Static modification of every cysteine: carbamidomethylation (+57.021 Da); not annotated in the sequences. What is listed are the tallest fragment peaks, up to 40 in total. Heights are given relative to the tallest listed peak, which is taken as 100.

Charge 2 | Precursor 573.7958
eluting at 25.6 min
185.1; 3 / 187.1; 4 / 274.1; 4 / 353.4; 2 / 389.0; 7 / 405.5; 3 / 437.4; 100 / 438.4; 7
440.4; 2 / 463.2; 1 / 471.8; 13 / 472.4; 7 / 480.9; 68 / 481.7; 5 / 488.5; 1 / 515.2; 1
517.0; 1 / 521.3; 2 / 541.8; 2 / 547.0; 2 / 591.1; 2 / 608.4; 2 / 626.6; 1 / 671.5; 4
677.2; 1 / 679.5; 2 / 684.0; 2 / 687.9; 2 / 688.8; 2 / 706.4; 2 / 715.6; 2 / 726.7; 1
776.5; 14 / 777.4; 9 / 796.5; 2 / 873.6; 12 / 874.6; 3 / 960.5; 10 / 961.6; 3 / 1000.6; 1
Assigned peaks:
  679.5 y6
  776.5 y7
  389.0 y7++
  873.6 y8
  437.4 y8++
  960.5 y9
  480.9 y9++
  187.1 b2
  274.1 b3
  1000.6 b10
  471.8 y9-H2O++
  777.4 y7 isotope
  874.6 y8 isotope
  961.6 y9 isotope
ID: SVSPPASNM[Oxidation]LK
Probability: 99%
Not ruled out: none found
Formula: C48H83N13O17S
Monoisotopic mass: 1145.5751 Da
Error: +1.7 ppm
Matched intensity: 80%
Cleavages seen: 5 of 10
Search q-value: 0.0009
Order taken from the database: S1-V2, A6-L10

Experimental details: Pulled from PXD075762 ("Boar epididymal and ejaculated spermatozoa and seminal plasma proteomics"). Sample from Sus scrofa domesticus. The study characterises the proteomes of boar epididymal spermatozoa, ejaculated spermatozoa and seminal plasma to identify seminal plasma proteins bound to ejaculated sperm. Pooled samples from several boars were separated by SDS-PAGE into 20 gel bands each, and each band was analysed by nanoLC-MS/MS, in technical triplicate for the sperm samples. Sample conditions: strain: Pietrain; material: epididymal spermatozoa; health: mature fertile; fraction: gel band 14; extract: SDS extraction, SDS-PAGE in-gel tryptic digest. The peptides come from proteins digested with trypsin. Instrument: LTQ Orbitrap Velos, CID. Low-resolution MS/MS; allow 0.5 m/z on fragment masses.